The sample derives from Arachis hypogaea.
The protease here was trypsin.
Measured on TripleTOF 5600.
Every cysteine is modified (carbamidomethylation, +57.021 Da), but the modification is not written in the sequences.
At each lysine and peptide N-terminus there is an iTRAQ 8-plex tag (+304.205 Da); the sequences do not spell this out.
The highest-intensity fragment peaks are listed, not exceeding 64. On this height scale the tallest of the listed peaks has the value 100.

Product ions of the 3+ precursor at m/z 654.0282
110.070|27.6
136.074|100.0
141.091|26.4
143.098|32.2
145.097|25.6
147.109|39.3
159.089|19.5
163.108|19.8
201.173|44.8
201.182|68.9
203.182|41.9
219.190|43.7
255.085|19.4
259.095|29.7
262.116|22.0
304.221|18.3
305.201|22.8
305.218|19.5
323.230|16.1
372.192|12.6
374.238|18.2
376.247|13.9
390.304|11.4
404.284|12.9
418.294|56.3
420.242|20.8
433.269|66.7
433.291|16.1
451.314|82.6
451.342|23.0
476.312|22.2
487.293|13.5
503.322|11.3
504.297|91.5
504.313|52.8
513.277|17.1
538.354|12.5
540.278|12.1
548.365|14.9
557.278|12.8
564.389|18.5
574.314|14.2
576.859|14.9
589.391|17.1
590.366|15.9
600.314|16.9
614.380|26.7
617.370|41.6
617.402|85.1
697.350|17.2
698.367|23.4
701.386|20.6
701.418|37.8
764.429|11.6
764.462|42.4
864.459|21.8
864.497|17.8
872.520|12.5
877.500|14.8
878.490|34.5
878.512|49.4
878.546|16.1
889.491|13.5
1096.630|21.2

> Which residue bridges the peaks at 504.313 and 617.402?
Gap 113.089: leucine or isoleucine (L/I), residue mass 113.084.

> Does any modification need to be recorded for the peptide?
No modifications to list.

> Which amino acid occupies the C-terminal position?
K, that is, lysine.

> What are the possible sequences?
QALFNFAYSYK
Assignment confidence: 99%

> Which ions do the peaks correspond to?
136.074 is imm(Y); 433.269 is b1+; 451.314 is y1+; 476.312 is a2+; 487.293 is b2-NH3+; 504.313 is b2+; 589.391 is a3+; 614.380 is y2+; 617.402 is b3+; 701.418 is y3+; 764.429 is y10++; 764.462 is b4+; 864.497 is y4+; 878.512 is b5+; 1096.630 is b7+

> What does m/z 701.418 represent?
The peak at m/z 701.418 is the ion y3+, which here means the last 3 residues (SYK), charge 1+.

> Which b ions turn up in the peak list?
b1, b2, b3, b4, b5 and b7.

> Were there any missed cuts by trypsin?
Missed cleavages: none.